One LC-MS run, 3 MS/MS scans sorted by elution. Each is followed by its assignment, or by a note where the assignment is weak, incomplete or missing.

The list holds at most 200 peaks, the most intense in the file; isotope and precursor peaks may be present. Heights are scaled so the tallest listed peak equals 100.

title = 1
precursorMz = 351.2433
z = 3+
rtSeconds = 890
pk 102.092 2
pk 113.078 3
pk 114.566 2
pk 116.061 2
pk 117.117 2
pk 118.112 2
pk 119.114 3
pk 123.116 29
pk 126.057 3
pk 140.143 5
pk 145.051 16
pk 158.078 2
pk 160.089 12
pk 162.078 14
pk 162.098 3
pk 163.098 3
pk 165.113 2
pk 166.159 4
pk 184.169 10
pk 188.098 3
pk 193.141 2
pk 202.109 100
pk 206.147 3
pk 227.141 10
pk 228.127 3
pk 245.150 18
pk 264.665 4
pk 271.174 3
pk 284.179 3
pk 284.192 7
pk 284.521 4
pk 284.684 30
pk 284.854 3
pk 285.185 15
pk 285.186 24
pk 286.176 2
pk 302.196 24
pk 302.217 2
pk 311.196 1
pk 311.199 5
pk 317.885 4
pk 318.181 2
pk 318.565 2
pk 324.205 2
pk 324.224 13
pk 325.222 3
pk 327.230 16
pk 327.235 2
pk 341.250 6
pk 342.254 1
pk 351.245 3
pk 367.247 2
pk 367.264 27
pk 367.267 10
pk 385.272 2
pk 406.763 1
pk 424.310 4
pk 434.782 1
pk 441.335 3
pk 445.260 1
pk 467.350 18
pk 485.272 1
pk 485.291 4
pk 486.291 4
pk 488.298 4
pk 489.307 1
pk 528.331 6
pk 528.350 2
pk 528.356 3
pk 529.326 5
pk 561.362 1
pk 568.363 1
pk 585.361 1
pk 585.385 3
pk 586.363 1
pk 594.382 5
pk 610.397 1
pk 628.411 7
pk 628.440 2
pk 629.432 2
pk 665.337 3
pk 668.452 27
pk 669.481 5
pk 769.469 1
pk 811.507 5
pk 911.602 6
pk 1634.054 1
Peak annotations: none
Top candidate: unidentified

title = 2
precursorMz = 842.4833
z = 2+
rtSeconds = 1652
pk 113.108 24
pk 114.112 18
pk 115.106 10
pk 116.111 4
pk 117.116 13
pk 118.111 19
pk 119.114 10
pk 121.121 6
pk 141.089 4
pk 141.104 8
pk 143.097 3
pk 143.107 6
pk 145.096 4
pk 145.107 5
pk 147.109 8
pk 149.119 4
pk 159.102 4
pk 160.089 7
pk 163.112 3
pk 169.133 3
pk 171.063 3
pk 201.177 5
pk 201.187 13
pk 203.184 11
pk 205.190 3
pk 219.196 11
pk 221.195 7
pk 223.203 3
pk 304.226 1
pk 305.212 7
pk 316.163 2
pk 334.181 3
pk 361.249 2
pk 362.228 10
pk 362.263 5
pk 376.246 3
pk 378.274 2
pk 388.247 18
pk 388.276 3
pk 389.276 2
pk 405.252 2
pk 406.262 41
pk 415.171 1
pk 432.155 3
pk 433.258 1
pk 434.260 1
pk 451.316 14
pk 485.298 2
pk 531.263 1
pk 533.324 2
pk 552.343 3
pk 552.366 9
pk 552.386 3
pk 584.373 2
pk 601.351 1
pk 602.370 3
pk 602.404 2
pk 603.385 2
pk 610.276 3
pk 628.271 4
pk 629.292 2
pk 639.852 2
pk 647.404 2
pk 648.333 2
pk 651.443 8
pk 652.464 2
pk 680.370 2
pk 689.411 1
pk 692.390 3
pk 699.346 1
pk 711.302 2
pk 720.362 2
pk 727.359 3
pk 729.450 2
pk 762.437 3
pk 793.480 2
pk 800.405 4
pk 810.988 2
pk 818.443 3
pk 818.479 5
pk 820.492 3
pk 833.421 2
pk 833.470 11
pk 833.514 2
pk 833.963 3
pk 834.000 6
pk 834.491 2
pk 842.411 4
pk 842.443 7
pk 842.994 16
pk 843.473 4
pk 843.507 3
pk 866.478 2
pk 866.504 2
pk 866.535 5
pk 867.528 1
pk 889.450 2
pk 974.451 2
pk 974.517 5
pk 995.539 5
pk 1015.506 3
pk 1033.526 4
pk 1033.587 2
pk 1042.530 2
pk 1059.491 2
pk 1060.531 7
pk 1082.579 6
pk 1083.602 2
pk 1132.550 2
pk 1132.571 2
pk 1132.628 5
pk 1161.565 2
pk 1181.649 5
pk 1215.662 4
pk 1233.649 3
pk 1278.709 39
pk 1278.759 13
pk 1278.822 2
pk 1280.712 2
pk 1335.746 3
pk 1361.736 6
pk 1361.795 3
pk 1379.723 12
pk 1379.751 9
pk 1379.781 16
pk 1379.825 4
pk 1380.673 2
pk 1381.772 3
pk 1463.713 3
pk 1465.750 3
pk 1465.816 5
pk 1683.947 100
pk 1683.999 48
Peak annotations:
451.316: y1
995.539: y5
1082.579: y6
1181.649: y7
1278.709: y8
639.852: y8(2+)
406.262: b1
602.370: b3
689.411: b4
1233.649: b8
485.298: b2-H2O
584.373: b3-H2O
1215.662: b8-H2O
833.470: precursor-H2O(2+)
1683.947: precursor
305.212: intact tag
113.108: reporter
114.112: reporter
115.106: reporter
116.111: reporter
117.116: reporter
118.111: reporter
119.114: reporter
121.121: reporter
Top candidate: [iTRAQ8plex]-TPVSDLRC[Carbamidomethyl]K[iTRAQ8plex] (prob. 30%) or anything else (prob. 70%)

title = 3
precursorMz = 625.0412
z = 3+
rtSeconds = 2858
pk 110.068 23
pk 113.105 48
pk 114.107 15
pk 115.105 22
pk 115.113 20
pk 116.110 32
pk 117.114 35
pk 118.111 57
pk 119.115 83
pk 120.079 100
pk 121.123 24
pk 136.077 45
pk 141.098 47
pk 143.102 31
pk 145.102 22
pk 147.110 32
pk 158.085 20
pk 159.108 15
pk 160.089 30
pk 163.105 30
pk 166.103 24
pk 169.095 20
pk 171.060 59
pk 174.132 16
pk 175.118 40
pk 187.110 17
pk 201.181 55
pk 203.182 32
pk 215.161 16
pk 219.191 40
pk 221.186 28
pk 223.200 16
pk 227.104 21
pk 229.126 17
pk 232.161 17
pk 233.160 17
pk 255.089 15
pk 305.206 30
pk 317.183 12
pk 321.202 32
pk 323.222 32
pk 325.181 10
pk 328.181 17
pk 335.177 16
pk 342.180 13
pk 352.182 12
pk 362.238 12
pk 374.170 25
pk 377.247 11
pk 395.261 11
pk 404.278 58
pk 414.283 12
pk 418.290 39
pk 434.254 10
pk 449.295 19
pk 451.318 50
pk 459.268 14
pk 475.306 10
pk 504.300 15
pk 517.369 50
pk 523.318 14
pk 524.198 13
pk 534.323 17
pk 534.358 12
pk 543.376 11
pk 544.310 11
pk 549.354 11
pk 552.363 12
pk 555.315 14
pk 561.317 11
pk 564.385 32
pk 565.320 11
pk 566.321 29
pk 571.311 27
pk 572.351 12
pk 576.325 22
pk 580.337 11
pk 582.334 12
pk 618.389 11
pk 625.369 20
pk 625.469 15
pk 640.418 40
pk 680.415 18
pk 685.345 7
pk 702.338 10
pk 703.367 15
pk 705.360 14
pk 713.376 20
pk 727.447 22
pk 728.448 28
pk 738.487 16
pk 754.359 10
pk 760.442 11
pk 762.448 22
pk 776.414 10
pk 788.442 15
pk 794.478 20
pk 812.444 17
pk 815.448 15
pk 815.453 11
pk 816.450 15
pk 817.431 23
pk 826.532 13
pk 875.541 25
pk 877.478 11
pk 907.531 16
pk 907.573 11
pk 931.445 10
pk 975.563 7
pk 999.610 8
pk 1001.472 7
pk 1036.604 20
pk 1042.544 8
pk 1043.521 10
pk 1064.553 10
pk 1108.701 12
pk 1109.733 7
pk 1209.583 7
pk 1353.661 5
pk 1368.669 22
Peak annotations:
451.318: y1
404.278: b1
517.369: b2
680.415: b3
794.478: b4
907.573: b5
1036.604: b6
136.077: immonium Y
113.105: reporter
114.107: reporter
115.105: reporter
115.113: reporter
116.110: reporter
117.114: reporter
118.111: reporter
119.115: reporter
121.123: reporter
Top candidate: [iTRAQ8plex]-VLYNLEVLSSK[iTRAQ8plex] (prob. 35%) or anything else (prob. 65%)

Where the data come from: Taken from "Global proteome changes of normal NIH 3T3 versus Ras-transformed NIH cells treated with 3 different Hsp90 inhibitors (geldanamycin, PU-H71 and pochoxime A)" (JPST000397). The sample was taken from Mus musculus. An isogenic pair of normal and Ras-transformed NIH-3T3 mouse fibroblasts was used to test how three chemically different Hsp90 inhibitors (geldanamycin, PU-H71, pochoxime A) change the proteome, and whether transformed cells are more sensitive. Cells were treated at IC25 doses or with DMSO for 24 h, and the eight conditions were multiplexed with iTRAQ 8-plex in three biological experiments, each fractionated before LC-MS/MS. Recorded for this sample: material: cultured fibroblast cells; time: 24 h treatment; medium: DMEM with 10% fetal bovine serum; mixed in run: normal NIH-3T3 and Ras-transformed NIH-3T3 cells treated with vehicle (DMSO), geldanamycin, PU-H71 or pochoxime A. Digestion: trypsin. MS instrument: TripleTOF 5600.